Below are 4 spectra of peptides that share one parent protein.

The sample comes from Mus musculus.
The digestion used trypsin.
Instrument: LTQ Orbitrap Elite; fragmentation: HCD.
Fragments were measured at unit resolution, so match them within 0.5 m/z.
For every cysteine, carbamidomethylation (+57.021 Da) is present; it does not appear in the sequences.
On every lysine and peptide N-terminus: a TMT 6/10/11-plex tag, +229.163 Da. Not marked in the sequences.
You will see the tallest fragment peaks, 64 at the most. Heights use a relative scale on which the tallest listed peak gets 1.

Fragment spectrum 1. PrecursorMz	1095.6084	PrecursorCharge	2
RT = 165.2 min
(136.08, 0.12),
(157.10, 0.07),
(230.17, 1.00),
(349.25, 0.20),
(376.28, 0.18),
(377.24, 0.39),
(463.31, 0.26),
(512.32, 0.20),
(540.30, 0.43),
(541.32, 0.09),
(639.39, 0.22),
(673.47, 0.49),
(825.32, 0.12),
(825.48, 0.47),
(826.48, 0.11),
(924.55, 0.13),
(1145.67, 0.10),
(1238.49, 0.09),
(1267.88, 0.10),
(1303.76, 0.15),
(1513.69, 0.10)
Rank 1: FYVADVYTDLTPLSK
Confidence: 0.99
Labelled peaks:
376.28  y1
463.31  y2
673.47  y4
377.24  b1
540.30  b2
639.39  b3
825.48  b5
924.55  b6
1303.76  b9
349.25  a1
512.32  a2
136.08  Y immonium
541.32  b2 iso1
826.48  b5 iso1

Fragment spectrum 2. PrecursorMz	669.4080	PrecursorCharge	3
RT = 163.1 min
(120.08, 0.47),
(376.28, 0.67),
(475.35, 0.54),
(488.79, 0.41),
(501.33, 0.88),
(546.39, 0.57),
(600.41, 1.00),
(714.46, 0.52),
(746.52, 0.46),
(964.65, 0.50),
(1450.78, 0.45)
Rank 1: SALVNNTIFASLAVK
Confidence: 0.99
Labelled peaks:
376.28  y1
475.35  y2
546.39  y3
746.52  y5
964.65  y7
501.33  b3
600.41  b4
714.46  b5
120.08  F immonium

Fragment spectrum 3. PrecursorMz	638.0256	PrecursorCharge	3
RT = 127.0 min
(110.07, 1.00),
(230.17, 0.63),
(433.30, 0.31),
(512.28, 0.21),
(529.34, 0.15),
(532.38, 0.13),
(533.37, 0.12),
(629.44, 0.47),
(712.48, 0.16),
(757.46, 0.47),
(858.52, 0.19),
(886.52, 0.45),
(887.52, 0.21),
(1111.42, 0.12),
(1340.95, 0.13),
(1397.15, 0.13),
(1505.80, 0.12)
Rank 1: IGELDEHLM(ox)PVGK
Confidence: 0.99
Labelled peaks:
433.30  y2
532.38  y3
629.44  y4
529.34  b3
757.46  b5
886.52  b6
512.28  b7^2
858.52  a6
110.07  H immonium
887.52  b6 iso1

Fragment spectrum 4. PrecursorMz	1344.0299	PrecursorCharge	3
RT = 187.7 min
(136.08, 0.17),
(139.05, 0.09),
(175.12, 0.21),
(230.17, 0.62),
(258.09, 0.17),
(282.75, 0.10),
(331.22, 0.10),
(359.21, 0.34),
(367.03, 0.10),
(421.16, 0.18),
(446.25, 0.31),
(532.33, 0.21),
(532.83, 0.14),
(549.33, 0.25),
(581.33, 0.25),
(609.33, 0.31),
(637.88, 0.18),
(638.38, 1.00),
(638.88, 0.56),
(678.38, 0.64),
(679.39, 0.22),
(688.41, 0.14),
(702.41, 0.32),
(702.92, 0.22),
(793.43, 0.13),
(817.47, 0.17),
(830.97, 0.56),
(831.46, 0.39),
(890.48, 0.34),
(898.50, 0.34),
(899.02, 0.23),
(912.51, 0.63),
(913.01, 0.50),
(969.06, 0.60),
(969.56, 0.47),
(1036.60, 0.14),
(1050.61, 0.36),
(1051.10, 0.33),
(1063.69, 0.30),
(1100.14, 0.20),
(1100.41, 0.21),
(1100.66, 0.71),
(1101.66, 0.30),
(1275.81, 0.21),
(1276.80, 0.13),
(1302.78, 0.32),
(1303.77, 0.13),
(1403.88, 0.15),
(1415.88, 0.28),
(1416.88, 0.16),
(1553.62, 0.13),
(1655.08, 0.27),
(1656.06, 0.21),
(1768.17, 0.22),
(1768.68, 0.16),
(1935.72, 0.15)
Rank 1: ESYPKPDQPCYLYVIGM(ox)VLTTPLPDELNFR
Confidence: 0.99
Labelled peaks:
175.12  y1
549.33  y4
678.38  y5
793.43  y6
890.48  y7
1100.66  y9
1302.78  y11
1415.88  y12
359.21  b1
446.25  b2
609.33  b3
1063.69  b5
1275.81  b7
638.38  b7^2
1403.88  b8
702.41  b8^2
830.97  b10^2
912.51  b11^2
969.06  b12^2
1050.61  b13^2
1100.41  b14^2
688.41  b4-H2O
331.22  a1
581.33  a3
532.33  y4-NH3 or b5^2
136.08  Y immonium
679.39  y5 iso1
1101.66  y9 iso1
1276.80  b7 iso1
1303.77  y11 iso1
1416.88  y12 iso1

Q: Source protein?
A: Endoribonuclease Dicer (Dicer1, Q8R418).